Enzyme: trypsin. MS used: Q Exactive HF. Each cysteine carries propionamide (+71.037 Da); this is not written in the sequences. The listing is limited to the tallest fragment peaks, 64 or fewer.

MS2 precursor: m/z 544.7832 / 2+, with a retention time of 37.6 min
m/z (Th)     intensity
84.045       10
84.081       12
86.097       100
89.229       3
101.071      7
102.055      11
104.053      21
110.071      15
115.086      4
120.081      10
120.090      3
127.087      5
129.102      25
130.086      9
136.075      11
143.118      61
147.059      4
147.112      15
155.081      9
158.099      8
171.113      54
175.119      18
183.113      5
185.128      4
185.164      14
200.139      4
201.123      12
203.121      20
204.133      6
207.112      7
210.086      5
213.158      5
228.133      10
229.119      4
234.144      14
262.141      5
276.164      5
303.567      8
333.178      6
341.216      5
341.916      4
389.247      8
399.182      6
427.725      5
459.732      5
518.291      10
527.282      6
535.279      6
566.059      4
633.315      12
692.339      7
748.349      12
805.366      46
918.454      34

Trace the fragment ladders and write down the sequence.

Neutral precursor mass: 1087.552 Da, from m/z 544.7832 at charge 2+.

In the y series, reading runs from the C-terminus and begins at water plus a proton (19.018):
y1 175.119: +156.101 = R
y2 276.164: +101.045 = T
y3 389.247: +113.083 = L/I
y4 518.291: +129.044 = E
y5 633.315: +115.024 = D
y6 748.349: +115.034 = D
y7 805.366: +57.017 = G
y8 918.454: +113.088 = L/I
Last y ion to whole peptide (MH+): 170.11 = possibly A + V, or G + L/I (order not shown)

Stepping through the b ions from the N-terminus, beginning from a proton (1.007):
b2 171.113: +170.106 = possibly A + V, or G + L/I (order not shown)
b4 341.216: +170.103 = possibly A + V, or G + L/I (order not shown)

These singly charged ions give only part of the sequence: [gap 170.106]LGDDELTR. L is written for L/I.

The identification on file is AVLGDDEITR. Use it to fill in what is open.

Gap 170.106 -> AV (170.106)
Whole peptide: calculated 1087.551 Da, measured 1087.552.

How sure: 0.99
Marked peaks: 175.119 (y1+) | 276.164 (y2+) | 389.247 (y3+) | 518.291 (y4+) | 633.315 (y5+) | 748.349 (y6+) | 805.366 (y7+) | 918.454 (y8+) | 459.732 (y8++) | 171.113 (b2+) | 341.216 (b4+) | 143.118 (a2+) | 185.164 (int. VL-CO) | 213.158 (int. VL) | 84.045 (immonium E-H2O) | 86.097 (immonium L/I) | 102.055 (immonium E)